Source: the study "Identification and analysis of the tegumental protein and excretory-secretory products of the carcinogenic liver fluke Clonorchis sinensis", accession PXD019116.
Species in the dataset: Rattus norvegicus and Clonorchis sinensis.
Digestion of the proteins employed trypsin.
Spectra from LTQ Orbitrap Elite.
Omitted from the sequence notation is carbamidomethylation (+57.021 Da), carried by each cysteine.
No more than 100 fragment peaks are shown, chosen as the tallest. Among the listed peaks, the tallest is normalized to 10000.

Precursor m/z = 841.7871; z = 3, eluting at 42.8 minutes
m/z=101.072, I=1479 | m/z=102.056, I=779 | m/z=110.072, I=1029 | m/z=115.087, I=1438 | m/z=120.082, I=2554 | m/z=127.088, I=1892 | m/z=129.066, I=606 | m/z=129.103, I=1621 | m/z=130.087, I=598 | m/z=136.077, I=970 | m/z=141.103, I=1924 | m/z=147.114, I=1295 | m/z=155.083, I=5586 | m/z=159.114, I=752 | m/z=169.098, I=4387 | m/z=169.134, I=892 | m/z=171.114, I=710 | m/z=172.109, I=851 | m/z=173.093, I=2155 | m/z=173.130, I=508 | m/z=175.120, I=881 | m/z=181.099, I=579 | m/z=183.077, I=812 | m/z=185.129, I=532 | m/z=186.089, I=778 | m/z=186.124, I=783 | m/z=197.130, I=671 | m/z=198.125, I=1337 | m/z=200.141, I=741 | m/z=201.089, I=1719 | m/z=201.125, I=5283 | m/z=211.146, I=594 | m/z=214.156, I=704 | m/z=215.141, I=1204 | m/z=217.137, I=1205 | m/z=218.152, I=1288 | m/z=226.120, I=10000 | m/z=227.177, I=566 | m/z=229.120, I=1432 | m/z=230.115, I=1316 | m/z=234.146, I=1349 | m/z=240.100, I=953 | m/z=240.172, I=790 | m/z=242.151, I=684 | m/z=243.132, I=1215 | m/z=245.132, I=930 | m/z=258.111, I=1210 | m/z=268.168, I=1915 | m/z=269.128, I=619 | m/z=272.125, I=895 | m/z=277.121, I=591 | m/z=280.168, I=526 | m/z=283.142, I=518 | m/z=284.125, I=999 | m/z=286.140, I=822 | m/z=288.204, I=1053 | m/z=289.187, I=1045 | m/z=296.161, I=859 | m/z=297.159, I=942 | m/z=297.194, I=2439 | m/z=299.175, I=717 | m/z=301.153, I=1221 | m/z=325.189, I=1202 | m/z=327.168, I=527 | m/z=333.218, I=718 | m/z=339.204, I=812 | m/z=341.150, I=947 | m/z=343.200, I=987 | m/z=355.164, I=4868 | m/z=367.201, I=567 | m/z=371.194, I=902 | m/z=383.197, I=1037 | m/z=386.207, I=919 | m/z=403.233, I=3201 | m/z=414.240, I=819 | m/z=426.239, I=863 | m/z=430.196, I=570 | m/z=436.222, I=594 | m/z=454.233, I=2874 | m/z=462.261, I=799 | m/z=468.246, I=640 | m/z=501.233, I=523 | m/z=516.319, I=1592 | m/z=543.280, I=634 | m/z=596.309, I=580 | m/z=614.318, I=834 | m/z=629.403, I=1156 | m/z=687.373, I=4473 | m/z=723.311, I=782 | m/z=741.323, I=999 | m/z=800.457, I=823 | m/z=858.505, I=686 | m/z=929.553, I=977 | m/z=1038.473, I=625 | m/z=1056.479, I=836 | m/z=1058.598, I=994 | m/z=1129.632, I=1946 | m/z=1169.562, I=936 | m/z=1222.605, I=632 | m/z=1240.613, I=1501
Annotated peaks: 101.072 = imm Q; 102.056 = a1+; 110.072 = imm H; 120.082 = imm F; 129.103 = y1-H2O+; 130.087 = y1-NH3+; 147.114 = y1+; 173.093 = a2+; 183.077 = b2-H2O+; 201.089 = b2+; 230.115 = int(AAS); 234.146 = y2+; 272.125 = b3+; 333.218 = y3+; 339.204 = int(QIP); 341.150 = b4-H2O+; 355.164 = int(PQE); 371.194 = int(LEQ); 454.233 = int(PQEV); 462.261 = y4+; 468.246 = int(EQIP); 687.373 = y6+; 723.311 = b8-H2O+; 741.323 = b8+; 800.457 = y7+; 1038.473 = b11-H2O+; 1056.479 = b11+; 1169.562 = b12+; 1222.605 = b13-H2O+; 1240.613 = b13+
Match: EAASTGSHPFALAILEQIPQEVSK
Assignment confidence: 0.99
Formula: C112H179N29O37
Theoretical neutral mass: 2522.3017 Da
Mass error: +15.0 ppm
Share of listed intensity explained: 32%
Bonds covered: 12 of 23
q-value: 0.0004
Precursor neutral mass: 2522.339 Da
Residues whose order the peaks leave open: E1-A2, S4-H8, P9-A11, I14-Q17, P19-Q20